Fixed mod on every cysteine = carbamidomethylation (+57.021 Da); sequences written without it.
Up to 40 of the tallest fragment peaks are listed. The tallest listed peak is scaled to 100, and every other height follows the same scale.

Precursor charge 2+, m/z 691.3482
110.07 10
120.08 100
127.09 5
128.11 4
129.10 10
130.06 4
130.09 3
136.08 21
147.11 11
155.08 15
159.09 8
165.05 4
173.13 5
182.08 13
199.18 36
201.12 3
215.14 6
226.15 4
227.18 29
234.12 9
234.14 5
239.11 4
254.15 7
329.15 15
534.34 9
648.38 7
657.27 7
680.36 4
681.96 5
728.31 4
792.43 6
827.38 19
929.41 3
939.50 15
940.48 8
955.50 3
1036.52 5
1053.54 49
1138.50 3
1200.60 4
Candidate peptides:
1. ILVAHNSGFNFY [high]
Modified residues: none
Theoretical neutral mass: 1380.6826 Da
Share of listed intensity explained: 67%
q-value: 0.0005
Neutral mass: 1380.682 Da
Peptide ends: one end was not made by the enzyme
Order taken from the database: V3-H5, S7-G8
Assigned peaks:
ion	m/z
immonium H	110.07
immonium F	120.08
immonium Y	136.08
y1	182.08
a2	199.18
b2	227.18
y2	329.15
b5	534.34
b6	648.38
b8	792.43
b9	939.50
b10-NH3	1036.52
b10	1053.54
y10-NH3	1138.50
b11	1200.60

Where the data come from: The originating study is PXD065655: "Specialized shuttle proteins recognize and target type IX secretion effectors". This sample is of Flavobacterium johnsoniae origin. Sample details: strain: CJ1827 (streptomycin-resistant derivative of ATCC 17061); material: cell lysate; medium: Casitone Yeast Extract (CYE); extract: anti-GFP co-immunoprecipitation after DSSO cross-linking. The proteins underwent trypsin digestion. Instrument: Q Exactive Plus. Where isotope peaks gave a fragment's charge, it was converted to its singly charged m/z.